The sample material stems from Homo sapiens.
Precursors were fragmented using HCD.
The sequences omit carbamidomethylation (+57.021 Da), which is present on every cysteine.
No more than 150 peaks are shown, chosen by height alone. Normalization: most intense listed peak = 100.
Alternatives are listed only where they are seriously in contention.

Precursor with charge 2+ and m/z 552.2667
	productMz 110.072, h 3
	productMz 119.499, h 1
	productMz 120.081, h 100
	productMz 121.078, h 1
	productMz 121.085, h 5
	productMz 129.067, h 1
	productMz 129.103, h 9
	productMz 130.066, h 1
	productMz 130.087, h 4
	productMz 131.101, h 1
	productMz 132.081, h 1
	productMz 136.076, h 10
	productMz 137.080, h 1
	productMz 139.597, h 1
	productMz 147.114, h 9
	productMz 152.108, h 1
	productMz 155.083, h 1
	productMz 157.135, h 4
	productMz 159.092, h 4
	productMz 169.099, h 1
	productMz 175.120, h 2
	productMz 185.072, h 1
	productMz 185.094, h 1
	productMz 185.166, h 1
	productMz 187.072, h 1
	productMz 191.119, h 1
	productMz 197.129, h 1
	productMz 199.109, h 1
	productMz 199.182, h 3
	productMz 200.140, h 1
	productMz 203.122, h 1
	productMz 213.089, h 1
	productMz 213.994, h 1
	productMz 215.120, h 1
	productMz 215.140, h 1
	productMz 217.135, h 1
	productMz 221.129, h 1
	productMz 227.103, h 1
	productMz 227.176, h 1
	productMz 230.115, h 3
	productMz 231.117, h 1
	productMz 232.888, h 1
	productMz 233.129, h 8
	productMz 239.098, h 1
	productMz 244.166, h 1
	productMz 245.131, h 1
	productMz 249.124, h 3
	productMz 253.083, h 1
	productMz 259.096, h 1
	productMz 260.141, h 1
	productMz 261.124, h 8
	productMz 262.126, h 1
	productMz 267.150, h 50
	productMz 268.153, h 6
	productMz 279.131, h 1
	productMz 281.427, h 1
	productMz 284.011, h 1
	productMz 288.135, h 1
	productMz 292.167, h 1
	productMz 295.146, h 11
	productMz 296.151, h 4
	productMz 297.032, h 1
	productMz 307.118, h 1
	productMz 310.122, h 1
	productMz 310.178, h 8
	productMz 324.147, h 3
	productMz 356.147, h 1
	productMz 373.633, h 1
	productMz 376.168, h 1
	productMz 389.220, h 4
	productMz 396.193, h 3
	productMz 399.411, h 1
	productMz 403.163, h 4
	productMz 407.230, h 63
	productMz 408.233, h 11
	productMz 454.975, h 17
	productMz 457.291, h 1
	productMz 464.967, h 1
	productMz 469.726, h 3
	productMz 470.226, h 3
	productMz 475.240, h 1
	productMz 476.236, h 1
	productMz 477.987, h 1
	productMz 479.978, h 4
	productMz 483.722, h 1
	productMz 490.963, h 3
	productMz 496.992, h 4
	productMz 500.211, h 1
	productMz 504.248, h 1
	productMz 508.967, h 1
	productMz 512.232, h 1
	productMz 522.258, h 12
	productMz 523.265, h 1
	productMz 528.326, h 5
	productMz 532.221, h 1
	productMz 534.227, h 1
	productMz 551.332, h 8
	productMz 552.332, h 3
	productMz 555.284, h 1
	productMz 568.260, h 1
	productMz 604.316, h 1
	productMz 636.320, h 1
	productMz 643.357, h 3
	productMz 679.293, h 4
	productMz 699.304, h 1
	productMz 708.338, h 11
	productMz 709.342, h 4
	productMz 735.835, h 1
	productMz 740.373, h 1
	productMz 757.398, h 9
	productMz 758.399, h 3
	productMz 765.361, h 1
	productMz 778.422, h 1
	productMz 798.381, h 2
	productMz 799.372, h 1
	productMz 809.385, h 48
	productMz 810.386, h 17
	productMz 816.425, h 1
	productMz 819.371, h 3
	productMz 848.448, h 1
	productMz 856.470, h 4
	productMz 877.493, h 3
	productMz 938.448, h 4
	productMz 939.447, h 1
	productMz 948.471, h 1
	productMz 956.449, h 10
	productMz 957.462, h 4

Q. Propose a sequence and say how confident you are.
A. FFTWDPYK - 99%

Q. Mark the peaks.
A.
147.114	y1
310.178	y2
407.230	y3
522.258	y4
708.338	y5
809.385	y6
956.449	y7
295.146	b2
396.193	b3
129.103	y1-H2O
130.087	y1-NH3
292.167	y2-H2O
389.220	y3-H2O
504.248	y4-H2O
938.448	y7-H2O
469.726	y7-H2O(2+)
679.293	b5-H2O
267.150	a2
185.094	internal DP-CO
213.089	internal DP
221.129	internal FT-CO
233.129	internal PY-CO
249.124	internal FT
260.141	internal TW-CO
261.124	internal PY
288.135	internal TW
403.163	internal TWD
120.081	immonium F
136.076	immonium Y
159.092	immonium W
121.085	immonium F+i
137.080	immonium Y+i
262.126	internal PY+i
268.153	a2+i
296.151	b2+i
408.233	y3+i
470.226	y7-H2O(2+)+i
523.265	y4+i
709.342	y5+i
810.386	y6+i
939.447	y7-H2O+i

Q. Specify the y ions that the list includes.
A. y1, y2, y3, y4, y5, y6 and y7.

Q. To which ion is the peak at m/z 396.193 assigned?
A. Peak at m/z 396.193, assigned b3: the first 3 residues (FFT), charge 1+.

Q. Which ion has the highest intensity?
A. The ion at m/z 120.081 is immonium F, corresponding to the immonium ion of phenylalanine.

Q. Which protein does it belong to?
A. Villin-like protein (VILL, O15195), residues 702 to 709.